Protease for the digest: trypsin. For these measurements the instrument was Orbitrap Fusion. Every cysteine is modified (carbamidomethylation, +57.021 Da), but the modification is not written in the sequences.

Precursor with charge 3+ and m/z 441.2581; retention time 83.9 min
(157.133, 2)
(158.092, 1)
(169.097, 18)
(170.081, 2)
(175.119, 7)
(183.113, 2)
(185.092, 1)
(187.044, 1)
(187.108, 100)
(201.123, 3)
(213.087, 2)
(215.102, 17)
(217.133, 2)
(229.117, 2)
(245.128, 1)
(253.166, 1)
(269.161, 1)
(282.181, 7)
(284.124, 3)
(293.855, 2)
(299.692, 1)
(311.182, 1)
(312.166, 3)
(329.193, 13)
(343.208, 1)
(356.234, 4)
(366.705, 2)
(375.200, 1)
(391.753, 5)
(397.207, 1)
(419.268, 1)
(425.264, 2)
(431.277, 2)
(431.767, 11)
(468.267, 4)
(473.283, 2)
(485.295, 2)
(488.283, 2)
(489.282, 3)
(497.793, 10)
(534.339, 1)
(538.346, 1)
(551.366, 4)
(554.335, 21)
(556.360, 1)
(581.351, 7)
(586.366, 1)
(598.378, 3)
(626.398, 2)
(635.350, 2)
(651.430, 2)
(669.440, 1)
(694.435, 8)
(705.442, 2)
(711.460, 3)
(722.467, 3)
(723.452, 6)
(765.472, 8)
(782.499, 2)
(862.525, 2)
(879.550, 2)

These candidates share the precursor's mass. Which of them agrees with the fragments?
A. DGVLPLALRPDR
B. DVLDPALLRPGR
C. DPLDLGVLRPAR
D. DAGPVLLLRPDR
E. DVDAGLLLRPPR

The answer is DVLDPALLRPGR, option B.

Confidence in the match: confident
Explained peaks: a2 at 187.108, y10++ at 554.335, int(PA) at 169.097, b2 at 215.102, y3 at 329.193, y8-NH3++ at 431.767, y9++ at 497.793, y6-NH3 at 694.435, y7-NH3 at 765.472, y1 at 175.119, int(PAL) at 282.181, y5-NH3 at 581.351, y7++ at 391.753, int(PALLR) at 551.366, y6++ at 356.234, y4-NH3 at 468.267, int(DPA) at 284.124, y3-NH3 at 312.166, int(LD-CO) at 201.123, y9-NH3++ at 489.282, y5 at 598.378, y6 at 711.460, int(LD) at 229.117, y8-NH3 at 862.525, y7 at 782.499, y8 at 879.550, b9-H2O++ at 488.283, y4 at 485.295, int(DP) at 213.087, int(LDPA) at 397.207, y3-H2O at 311.182, y5++ at 299.692, int(DP-CO) at 185.092, y1-NH3 at 158.092